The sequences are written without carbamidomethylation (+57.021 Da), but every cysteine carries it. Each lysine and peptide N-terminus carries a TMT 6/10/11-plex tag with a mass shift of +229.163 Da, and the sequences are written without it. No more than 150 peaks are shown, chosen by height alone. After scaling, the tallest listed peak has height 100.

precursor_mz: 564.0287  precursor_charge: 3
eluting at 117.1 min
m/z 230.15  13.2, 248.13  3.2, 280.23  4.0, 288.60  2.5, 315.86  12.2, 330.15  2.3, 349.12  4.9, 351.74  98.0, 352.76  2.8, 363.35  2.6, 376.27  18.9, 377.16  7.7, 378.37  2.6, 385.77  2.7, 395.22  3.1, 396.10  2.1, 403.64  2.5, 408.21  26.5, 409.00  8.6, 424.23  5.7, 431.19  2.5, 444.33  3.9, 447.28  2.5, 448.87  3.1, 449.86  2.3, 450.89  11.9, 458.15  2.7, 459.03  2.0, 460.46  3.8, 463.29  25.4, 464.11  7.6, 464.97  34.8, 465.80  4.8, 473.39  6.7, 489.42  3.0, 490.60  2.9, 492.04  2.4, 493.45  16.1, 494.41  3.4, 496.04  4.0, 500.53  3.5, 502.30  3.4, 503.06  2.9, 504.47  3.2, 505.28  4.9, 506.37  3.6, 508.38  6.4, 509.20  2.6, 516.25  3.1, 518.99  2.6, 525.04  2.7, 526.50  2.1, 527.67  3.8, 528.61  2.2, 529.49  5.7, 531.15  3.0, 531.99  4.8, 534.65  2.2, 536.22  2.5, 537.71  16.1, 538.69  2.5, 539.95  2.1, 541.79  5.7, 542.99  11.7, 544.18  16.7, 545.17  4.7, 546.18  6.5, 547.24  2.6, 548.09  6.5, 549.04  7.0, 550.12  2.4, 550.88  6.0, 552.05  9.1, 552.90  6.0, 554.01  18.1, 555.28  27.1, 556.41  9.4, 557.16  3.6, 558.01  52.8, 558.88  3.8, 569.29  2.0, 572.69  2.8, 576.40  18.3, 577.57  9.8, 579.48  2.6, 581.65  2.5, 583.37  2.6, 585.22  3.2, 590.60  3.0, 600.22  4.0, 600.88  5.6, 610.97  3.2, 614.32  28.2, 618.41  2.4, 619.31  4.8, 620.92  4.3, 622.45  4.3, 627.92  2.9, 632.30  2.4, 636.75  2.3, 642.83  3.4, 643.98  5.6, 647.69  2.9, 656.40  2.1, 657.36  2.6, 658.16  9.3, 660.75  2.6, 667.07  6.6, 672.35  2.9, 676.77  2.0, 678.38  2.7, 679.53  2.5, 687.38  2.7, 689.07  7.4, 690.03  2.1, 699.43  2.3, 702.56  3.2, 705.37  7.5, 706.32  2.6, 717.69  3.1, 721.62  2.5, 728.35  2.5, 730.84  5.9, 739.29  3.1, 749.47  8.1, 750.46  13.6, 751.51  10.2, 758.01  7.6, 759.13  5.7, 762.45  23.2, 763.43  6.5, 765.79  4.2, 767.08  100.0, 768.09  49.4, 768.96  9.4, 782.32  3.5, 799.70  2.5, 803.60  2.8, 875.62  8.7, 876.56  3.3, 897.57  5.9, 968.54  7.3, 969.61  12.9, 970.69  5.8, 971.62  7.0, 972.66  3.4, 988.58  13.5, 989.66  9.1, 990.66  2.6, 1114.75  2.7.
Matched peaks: b2 2+ (351.74), y1 (376.27), b3 2+ (408.21), y2 (463.29), y2 iso1 (464.11), b4 2+ (464.97), b5 2+ (493.45), y3 (576.40), b7 2+ (614.32), b8 2+ (658.16), y5 (762.45), y5 iso1 (763.43), y6 (875.62), y6 iso1 (876.56), y7 (988.58), y7 iso1 (989.66), b6 (1114.75)
Suggested sequence: KDLLGELSK (prob. 99%)
Mods: only the fixed ones; Chemical formula: C68[13C]12H139N14[15N]3O21; Calculated mass: 1689.0645 Da; Cleavages seen: 7 of 8; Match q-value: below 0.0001; Protein: BRCA2-interacting transcriptional repressor EMSY (EMSY, Q7Z589); Organism: Homo sapiens; Neutral mass: 1689.064 Da

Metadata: Organism of origin: Homo sapiens. Protease for the digest: trypsin. Acquisition: CID on Orbitrap Fusion. Fragment m/z values are accurate only to about 0.5.